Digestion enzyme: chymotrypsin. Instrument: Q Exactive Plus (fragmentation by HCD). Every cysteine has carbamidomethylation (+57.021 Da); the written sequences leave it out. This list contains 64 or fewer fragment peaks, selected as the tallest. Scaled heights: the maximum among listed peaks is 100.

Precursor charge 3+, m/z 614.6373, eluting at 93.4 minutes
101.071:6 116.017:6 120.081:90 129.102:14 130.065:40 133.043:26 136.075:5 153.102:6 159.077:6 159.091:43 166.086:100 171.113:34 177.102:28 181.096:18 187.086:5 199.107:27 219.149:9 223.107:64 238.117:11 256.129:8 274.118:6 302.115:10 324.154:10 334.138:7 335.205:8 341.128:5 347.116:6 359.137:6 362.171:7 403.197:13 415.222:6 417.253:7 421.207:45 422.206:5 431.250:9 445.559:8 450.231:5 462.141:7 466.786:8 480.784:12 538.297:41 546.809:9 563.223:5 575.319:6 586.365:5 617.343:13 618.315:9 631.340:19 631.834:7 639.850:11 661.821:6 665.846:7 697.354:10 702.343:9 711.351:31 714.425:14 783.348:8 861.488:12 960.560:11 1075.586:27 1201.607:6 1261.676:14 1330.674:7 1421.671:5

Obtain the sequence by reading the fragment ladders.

With m/z 614.6373 and charge 3+, the precursor has a neutral mass of 1840.890 Da.

y fragments, read from the C-terminus, starting with one water and one proton (19.018):
y1 166.086: +147.068 = F
y2 223.107: +57.021 = G
y3 324.154: +101.047 = T
y4 421.207: +97.053 = P
Delta mass, final y ion to intact peptide (MH+): 1420.69 = a gap of unknown composition

b-ion series, N-terminus onward, starting at 1.007 (a proton):
b? 586.365: +585.358 = a gap of unknown composition
b? 714.425: +128.060 = Q
b? 861.488: +147.063 = F
b? 960.560: +99.072 = V
b? 1075.586: +115.026 = D
b? 1261.676: +186.090 = W

Given the precursor mass, the b ion at 1261.676 and the y ion at 421.207 break bonds that are 160.02 apart: C(+57.02)

These steps get as far as [585.358 Da]QFVDWCPTGF, leaving the gaps open.

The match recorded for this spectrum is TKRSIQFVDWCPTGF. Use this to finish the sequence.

585.358: TKRSI, 585.360 by calculation
Whole peptide: calculated 1840.893 Da, measured 1840.890.

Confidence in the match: 99%
Labelled peaks: 101.071 [Imm-Q]; 120.081 [Imm-F]; 133.043 [Imm-C(cam)]; 159.077 [TG internal]; 159.091 [Imm-W]; 166.086 [y1]; 171.113 [PT-28 internal]; 181.096 [PT-18 internal]; 199.107 [PT internal]; 223.107 [y2]; 238.117 [PTG-18 internal]; 256.129 [PTG internal]; 274.118 [DW-28 internal]; 302.115 [DW internal]; 324.154 [y3]; 341.128 [CPT-18 internal]; 347.116 [WC internal]; 359.137 [CPT internal]; 362.171 [FVD internal]; 403.197 [y4-18]; 421.207 [y4]; 431.250 [b7^2+]; 462.141 [DWC internal]; 480.784 [b8^2+]; 538.297 [b9^2+]; 563.223 [y5-18]; 586.365 [b5]; 631.340 [b10^2+]; 702.343 [b11-18^2+]; 711.351 [b11^2+]; 714.425 [b6]; 861.488 [b7]; 960.560 [b8]; 1075.586 [b9]; 1261.676 [b10]